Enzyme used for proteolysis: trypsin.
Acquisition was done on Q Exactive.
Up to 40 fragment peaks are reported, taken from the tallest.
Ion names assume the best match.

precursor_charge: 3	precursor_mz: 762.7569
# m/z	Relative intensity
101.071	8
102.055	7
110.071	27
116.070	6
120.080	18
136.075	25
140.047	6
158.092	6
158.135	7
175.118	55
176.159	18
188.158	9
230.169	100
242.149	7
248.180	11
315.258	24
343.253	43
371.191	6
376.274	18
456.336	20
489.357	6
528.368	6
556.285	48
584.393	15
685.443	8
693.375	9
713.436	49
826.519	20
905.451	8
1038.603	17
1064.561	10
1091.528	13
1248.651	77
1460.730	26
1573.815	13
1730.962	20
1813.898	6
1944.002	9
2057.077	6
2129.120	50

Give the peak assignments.
175.118 is y1 +R, 556.285 is y4 +FYA, 1248.651 is y8, 1460.730 is y10 +PD, 1573.815 is y11 +L, 1944.002 is y14 +LQE, 343.253 is b1 +(tmt)-L, 456.336 is b2 +L, 584.393 is b3 +Q, 713.436 is b4 +E, 826.519 is b5 +L, 1038.603 is b7 +PD, 1730.962 is b11, 158.092 is y1-NH3, 1813.898 is y13-NH3, 315.258 is a1, 685.443 is a4, 242.149 is int LQ, 371.191 is int LQE, 693.375 is int DGYK(tmt), 905.451 is int PDGYK(tmt)D, 101.071 is Imm-Q, 102.055 is Imm-E, 120.080 is Imm-F, 136.075 is Imm-Y, 230.169 is cleaved tag

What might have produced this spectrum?
* (tmt)-LLQELPDGYK(tmt)DFYAR (very high)

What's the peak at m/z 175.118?
m/z 175.118 represents y1, namely the last residue (R), charge 1+.

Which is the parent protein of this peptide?
tRNA wybutosine-synthesizing protein 5 (NEMVEDRAFT_v1g99611, A7S078), residues 295 to 309.

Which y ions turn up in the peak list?
y1, y4, y8, y10, y11 and y14.

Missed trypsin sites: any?
1; cleavage was missed after K10.